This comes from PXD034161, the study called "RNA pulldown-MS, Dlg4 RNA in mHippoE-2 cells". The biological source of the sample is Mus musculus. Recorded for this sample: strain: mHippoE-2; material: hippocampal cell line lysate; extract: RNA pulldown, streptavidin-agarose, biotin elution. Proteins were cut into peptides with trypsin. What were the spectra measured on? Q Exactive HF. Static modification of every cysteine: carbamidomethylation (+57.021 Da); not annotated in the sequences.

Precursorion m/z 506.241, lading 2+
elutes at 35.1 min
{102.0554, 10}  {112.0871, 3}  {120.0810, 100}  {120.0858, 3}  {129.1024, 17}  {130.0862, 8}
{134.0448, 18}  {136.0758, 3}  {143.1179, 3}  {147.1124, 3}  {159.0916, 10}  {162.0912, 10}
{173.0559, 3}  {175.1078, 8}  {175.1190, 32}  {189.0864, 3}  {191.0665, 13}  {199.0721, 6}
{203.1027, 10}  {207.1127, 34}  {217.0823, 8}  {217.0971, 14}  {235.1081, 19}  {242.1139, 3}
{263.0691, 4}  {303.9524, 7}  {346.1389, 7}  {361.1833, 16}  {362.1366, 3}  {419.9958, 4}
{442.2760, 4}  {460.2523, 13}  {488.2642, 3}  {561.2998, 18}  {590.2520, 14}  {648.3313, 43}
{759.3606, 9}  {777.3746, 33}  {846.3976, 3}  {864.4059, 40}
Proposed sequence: FSESTVADR [99%]
Molecular formula: C42H66N12O17 | Calculated mass: 1010.4669 Da | Share of listed intensity explained: 73% | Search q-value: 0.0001 | Protein match: Protein Shroom3 (Shroom3, Q9QXN0) | Location: 1043-1051 | Observed mass: 1010.467 Da | Residues whose order the peaks leave open: A7-D8
Fragment annotation:
120.08: imm F
648.33: y6
864.41: y8
207.11: a2
777.37: y7
175.12: y1
235.11: b2
561.30: y5
361.18: y3
217.10: b2-H2O
460.25: y4
102.06: imm E
759.36: y7-H2O
217.08: int SE
346.14: b3-H2O
199.07: int SE-H2O
189.09: int ST
846.40: y8-H2O
112.09: imm R-NH3